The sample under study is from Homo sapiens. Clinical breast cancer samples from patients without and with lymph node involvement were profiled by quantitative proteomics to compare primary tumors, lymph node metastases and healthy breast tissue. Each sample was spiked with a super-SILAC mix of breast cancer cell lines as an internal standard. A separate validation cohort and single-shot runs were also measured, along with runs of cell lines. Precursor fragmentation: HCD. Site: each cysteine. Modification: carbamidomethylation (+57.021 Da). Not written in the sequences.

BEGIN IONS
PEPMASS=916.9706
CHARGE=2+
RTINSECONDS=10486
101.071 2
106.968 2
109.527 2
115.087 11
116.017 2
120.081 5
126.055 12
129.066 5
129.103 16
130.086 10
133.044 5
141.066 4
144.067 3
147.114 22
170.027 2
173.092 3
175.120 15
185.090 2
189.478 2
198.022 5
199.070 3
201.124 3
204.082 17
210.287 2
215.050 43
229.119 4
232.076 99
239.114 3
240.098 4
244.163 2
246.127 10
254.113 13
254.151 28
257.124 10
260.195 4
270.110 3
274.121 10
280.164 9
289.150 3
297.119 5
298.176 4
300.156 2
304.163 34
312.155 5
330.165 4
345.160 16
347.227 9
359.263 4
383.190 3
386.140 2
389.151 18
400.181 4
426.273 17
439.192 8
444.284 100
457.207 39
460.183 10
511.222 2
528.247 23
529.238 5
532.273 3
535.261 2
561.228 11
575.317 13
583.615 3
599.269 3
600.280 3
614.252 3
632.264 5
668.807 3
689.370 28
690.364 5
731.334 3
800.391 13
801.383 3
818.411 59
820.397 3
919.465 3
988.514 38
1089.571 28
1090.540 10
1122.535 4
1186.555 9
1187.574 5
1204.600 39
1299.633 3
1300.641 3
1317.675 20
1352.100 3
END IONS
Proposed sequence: [Carbamyl]-LKACLDTAVENMPSLK
P(correct): 75%
Other contenders: LK[Carbamyl]ACLDTAVENMPSLK (20%)
Protein match: Fatty acid synthase (FASN, P49327); Protein's organism: Homo sapiens; Neutral mass: 1831.927 Da
Peak annotations under the best match:
* 129.103 = a1
* 130.086 = y1-NH3
* 133.044 = imm(C(cam))
* 147.114 = y1
* 173.092 = internal-TA
* 201.124 = internal-SL
* 204.082 = internal-AC-CO
* 229.119 = internal-LD
* 232.076 = internal-AC
* 246.127 = internal-CL-CO
* 260.195 = y2
* 274.121 = internal-CL
* 298.176 = internal-PSL
* 300.156 = internal-AVE
* 312.155 = internal-LDT-H2O
* 330.165 = internal-LDT
* 345.160 = internal-ACL
* 347.227 = y3
* 389.151 = internal-CLD
* 426.273 = y4-H2O
* 444.284 = y4
* 575.317 = y5
* 689.370 = y6
* 800.391 = y7-H2O
* 801.383 = y7-NH3
* 818.411 = y7
* 988.514 = y9
* 1089.571 = y10
* 1187.574 = y11-NH3
* 1204.600 = y11
* 1300.641 = y12-NH3
* 1317.675 = y12